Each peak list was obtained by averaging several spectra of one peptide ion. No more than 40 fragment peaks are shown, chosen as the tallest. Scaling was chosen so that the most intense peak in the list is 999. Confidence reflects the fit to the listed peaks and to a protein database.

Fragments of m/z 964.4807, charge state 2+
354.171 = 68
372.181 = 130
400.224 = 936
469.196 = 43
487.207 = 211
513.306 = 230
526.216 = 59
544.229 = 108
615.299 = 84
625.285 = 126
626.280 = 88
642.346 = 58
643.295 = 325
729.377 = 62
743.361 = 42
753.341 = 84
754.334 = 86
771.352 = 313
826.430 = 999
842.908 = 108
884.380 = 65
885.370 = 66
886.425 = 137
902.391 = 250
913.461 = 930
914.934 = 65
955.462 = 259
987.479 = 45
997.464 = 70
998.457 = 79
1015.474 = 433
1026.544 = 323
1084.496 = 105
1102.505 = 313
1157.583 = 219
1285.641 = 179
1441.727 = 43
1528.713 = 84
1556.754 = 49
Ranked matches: {"VGSQN(deam)GVQMLSPSEIPQR": 0.99}
Monoisotopic mass: 1926.9469 Da
Backbone bonds with an ion: 15 of 17
Protein's organism: Zea mays
Order taken from the database: P16-R18
Fragment annotation: 354.171 [b4-H2O]; 372.181 [b4]; 400.224 [y3]; 469.196 [b5-H2O]; 487.207 [b5]; 513.306 [y4]; 526.216 [b6-H2O]; 544.229 [b6]; 615.299 [a7]; 625.285 [b7-H2O]; 626.280 [b7-H2O isotope]; 642.346 [y5]; 643.295 [b7]; 729.377 [y6]; 743.361 [a8]; 753.341 [b8-H2O]; 754.334 [b8-NH3]; 771.352 [b8]; 826.430 [y7]; 842.908 [y15++]; 884.380 [b9-H2O]; 885.370 [b9-NH3]; 886.425 [y16++]; 902.391 [b9]; 913.461 [y8]; 914.934 [y17++]; 955.462 [prec-H2O++]; 987.479 [a10]; 997.464 [b10-H2O]; 998.457 [b10-NH3]; 1015.474 [b10]; 1026.544 [y9]; 1084.496 [b11-H2O]; 1102.505 [b11]; 1157.583 [y10]; 1285.641 [y11]; 1441.727 [y13]; 1528.713 [b15]; 1556.754 [y14]

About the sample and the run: Organism(s): Zea mays. Peptide fragmentation: CID.